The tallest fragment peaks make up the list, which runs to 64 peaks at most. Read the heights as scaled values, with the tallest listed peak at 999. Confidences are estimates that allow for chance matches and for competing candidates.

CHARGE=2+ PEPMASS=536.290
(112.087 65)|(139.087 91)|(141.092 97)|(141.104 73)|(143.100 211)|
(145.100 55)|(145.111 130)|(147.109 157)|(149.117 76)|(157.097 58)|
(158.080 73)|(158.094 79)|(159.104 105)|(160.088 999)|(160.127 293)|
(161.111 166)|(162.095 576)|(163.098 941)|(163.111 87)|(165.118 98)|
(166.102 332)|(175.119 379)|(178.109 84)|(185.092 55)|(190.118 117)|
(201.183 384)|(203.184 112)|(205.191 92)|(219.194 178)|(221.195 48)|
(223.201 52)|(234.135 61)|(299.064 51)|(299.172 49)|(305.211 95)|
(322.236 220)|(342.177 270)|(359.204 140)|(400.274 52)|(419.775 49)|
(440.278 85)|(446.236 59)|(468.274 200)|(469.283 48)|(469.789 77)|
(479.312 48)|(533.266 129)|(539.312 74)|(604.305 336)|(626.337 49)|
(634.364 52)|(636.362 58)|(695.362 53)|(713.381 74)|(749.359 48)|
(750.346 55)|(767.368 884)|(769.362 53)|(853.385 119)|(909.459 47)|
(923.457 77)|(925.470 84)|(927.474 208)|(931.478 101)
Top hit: [iTRAQ8plex]-YASSPSR (almost certain)
Formula: C39[13C]7H74N13[15N]O15
Calculated monoisotopic mass: 1070.5663 Da
Cleavages seen: 5 of 6
Protein match: Internexin neuronal intermediate filament protein, alpha b (A0A3Q1F529)
Residues: 23-29
Residues whose order the peaks leave open: P5-S6
Annotated peaks: 112.087: imm(R-NH3), 158.094: y1-NH3, 175.119: y1, 305.211: intact tag, 342.177: y3-NH3, 359.204: y3, 440.278: a1, 446.236: y4, 468.274: b1, 533.266: y5, 539.312: b2, 604.305: y6, 626.337: b3, 695.362: b4-H2O, 713.381: b4

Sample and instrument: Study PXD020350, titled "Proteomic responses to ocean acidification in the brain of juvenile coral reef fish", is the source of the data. The sample originates from Acanthochromis polyacanthus. Sample conditions: material: whole brain; time: juvenile, 5 weeks old; extract: protein, tryptic peptides, SCX fractionated; mixed channels: control and elevated CO2 (short-term, long-term, inter-generational) for sensitive and tolerant parental phenotypes. Digestion of the proteins employed trypsin. Measured on Q Exactive HF.